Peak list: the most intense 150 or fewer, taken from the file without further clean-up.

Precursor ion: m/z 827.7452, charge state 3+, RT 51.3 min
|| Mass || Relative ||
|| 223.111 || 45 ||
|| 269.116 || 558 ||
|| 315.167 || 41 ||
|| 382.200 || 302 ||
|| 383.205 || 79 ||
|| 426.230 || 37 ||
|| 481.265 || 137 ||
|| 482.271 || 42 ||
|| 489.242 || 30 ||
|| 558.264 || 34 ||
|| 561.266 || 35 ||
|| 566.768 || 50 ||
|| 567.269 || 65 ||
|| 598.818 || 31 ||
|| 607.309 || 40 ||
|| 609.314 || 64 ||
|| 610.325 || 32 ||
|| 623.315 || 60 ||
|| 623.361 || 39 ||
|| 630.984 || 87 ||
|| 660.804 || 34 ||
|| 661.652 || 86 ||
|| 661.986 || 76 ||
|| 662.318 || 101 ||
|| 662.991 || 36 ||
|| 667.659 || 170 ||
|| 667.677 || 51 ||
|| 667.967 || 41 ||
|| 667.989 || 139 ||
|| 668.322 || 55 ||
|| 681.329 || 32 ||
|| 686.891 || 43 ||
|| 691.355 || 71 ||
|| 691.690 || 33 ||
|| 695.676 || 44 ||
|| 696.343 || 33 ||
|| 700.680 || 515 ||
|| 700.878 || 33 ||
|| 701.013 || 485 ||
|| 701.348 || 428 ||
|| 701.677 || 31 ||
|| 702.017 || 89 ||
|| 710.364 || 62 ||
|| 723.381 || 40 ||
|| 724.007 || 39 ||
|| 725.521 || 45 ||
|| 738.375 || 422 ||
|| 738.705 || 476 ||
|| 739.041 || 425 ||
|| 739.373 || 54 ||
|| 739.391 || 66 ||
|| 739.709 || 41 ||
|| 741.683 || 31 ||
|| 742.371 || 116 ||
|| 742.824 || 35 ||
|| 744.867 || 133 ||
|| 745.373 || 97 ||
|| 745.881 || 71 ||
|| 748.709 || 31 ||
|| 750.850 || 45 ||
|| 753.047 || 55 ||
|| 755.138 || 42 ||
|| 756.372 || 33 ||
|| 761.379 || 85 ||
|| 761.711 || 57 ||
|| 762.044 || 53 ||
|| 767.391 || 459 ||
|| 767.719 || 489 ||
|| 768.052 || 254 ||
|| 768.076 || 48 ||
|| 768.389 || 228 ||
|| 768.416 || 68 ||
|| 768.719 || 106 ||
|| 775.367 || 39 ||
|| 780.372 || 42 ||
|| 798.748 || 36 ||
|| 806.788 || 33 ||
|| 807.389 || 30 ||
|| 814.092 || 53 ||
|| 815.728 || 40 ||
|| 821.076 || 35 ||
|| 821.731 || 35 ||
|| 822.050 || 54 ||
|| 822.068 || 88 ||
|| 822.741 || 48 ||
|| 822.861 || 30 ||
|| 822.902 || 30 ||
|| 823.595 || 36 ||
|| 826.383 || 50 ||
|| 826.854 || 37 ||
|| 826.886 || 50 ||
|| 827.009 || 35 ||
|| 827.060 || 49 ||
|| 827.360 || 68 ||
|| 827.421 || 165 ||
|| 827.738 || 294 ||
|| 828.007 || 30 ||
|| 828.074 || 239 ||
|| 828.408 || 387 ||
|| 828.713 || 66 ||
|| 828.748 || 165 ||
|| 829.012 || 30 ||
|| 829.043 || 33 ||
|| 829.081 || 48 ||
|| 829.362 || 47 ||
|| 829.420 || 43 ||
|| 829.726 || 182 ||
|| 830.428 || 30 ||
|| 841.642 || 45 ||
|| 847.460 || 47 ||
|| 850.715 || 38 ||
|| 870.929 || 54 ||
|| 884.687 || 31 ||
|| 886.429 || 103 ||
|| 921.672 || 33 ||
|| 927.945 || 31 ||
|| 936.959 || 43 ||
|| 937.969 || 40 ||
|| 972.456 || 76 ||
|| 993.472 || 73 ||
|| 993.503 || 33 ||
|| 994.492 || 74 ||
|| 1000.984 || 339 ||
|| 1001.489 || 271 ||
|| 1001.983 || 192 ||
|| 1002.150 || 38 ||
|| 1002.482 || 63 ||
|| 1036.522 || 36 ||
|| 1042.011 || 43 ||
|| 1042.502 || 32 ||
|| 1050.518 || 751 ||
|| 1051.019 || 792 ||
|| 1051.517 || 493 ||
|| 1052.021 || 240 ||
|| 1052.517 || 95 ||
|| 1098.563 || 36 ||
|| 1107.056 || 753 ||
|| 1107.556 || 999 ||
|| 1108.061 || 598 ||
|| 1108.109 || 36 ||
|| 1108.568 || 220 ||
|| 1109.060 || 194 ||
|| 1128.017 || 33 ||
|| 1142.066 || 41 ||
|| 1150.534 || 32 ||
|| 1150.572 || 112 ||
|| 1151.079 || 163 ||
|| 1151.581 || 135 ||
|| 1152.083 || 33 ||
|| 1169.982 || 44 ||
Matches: {"ADKQEAVFENLDKPGETQVISY": "confident"}
Chemical formula: C109H169N27O39
Monoisotopic mass: 2480.2071 Da
Error: +2.7 ppm
Specificity: one end was not made by the enzyme
Peak labels: 269.116 [y2], 382.200 [y3], 481.265 [y4], 609.314 [y5], 710.364 [y6], 993.503 [y9], 315.167 [b3], 742.371 [b7], 566.768 [b10²⁺], 623.315 [b11²⁺], 744.867 [b13²⁺], 886.429 [b16²⁺], 936.959 [b17²⁺], 1000.984 [b18²⁺], 1050.518 [b19²⁺], 1107.056 [b20²⁺], 1150.572 [b21²⁺], 723.381 [y13-H2O²⁺], 558.264 [b10-NH3²⁺], 927.945 [b17-H2O²⁺], 1042.011 [b19-NH3²⁺], 1098.563 [b20-NH3²⁺], 1142.066 [b21-NH3²⁺], 821.731 [precursor-H2O³⁺], 822.068 [precursor-NH3³⁺], 383.205 [y3 M+1], 482.271 [y4 M+1], 567.269 [b10²⁺ M+1], 745.373 [b13²⁺ M+1], 745.881 [b13²⁺ M+2], 1001.489 [b18²⁺ M+1], 1001.983 [b18²⁺ M+2], 1002.482 [b18²⁺ M+3], 1051.019 [b19²⁺ M+1], 1051.517 [b19²⁺ M+2], 1052.021 [b19²⁺ M+3], 1107.556 [b20²⁺ M+1], 1108.061 [b20²⁺ M+2], 1108.568 [b20²⁺ M+3], 1151.079 [b21²⁺ M+1], 1151.581 [b21²⁺ M+2], 1152.083 [b21²⁺ M+3]

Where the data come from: Sampled organism(s): Bos taurus. The sample: material: feces; setting: rewilded free-ranging herd, forest and coastal foraging; extract: microbial cell protein, in-gel tryptic digest. Digest: trypsin. The mass spectrometer used for acquisition was timsTOF Pro.